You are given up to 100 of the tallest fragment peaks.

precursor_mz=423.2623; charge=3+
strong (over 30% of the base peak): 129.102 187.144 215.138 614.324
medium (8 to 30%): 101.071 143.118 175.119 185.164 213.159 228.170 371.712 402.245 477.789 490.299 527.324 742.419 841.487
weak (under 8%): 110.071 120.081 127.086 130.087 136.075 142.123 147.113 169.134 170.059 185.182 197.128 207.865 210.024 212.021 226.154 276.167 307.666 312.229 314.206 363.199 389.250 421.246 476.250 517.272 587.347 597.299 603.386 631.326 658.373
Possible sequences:
* TLVLVKPDGVAR | almost certain
Modified residues: none | Elemental formula: C57H102N16O16 | Intensity explained: 75% | Bond coverage: 8 of 11 | From protein: Nucleoside diphosphate kinase (ndk, A0A9R0P2Y8) | Position in protein: 5-16 | Species: Amycolatopsis mediterranei | Neutral mass: 1266.765 Da | Stretches of unproven order: T1-L2, G9-A11
Matched peaks:
- a2, 187.144
- y6, 614.324
- b2, 215.138
- internal LV, 213.159
- internal LV-CO, 185.164
- y4, 402.245
- y7^2+, 371.712
- y10^2+, 527.324
- y8, 841.487
- y7, 742.419
- internal VK, 228.170
- y1, 175.119
- y9^2+, 477.789
- b2-H2O, 197.128
- y5, 517.272
- y6^2+, 307.666
- y8^2+, 421.246
- y7-NH3^2+, 363.199
- y6-NH3, 597.299
- b3, 314.206
- internal VLV, 312.229
- internal KP, 226.154

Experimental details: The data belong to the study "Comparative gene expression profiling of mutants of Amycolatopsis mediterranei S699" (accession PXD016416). Sample origin: Amycolatopsis mediterranei S699. The sample: material: cells. Digestion was done with trypsin. Spectrometer: Q Exactive.